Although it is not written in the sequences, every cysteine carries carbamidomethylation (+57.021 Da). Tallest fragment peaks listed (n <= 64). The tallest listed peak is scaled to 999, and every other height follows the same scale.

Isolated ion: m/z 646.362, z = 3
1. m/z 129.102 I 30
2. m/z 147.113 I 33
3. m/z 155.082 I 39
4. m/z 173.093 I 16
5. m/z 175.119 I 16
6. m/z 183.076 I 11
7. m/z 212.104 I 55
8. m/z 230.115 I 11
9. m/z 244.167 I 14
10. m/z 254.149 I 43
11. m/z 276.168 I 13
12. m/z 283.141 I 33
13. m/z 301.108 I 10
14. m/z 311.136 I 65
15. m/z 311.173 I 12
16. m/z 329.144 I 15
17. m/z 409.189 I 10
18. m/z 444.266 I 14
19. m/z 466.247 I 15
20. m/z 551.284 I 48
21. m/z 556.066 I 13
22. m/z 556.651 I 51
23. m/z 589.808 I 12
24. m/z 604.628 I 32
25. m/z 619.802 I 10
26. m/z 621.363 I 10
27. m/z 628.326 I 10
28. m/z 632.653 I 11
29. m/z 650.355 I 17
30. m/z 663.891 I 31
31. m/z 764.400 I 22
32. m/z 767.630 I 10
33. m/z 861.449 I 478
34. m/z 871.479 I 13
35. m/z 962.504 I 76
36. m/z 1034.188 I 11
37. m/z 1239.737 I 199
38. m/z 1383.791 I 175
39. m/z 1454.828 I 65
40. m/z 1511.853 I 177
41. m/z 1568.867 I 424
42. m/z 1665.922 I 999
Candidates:
  ASLPGGAGSPALAPPRPAPPR: good
Modifications: none; Chemical formula: C86H141N27O24; Monoisotopic mass: 1936.0643 Da; Intensity explained: 68%; Precursor neutral mass: 1936.064 Da; Stretches of unproven order: A1-G5, P10-A13, P14-A18
Labelled peaks:
- y1+, 175.119
- y8++, 444.266
- y12+, 1239.737
- y13++, 663.891
- y14+, 1383.791
- y15+, 1454.828
- y16+, 1511.853
- b18+, 1568.867
- b19+, 1665.922
- b3-H2O+, 254.149
- a3+, 244.167
- int. PG, 155.082
- int. PGG, 212.104
- int. PGGA, 283.141

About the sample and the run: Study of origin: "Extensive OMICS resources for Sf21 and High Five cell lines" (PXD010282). The study's record names Spodoptera frugiperda and Trichoplusia ni. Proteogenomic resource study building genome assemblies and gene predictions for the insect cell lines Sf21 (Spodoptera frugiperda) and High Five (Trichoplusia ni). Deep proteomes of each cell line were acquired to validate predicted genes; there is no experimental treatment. Proteins were subjected to digestion with trypsin. Peaks come from MaxQuant's processed lists, in which most multiply charged fragments are given as 1+.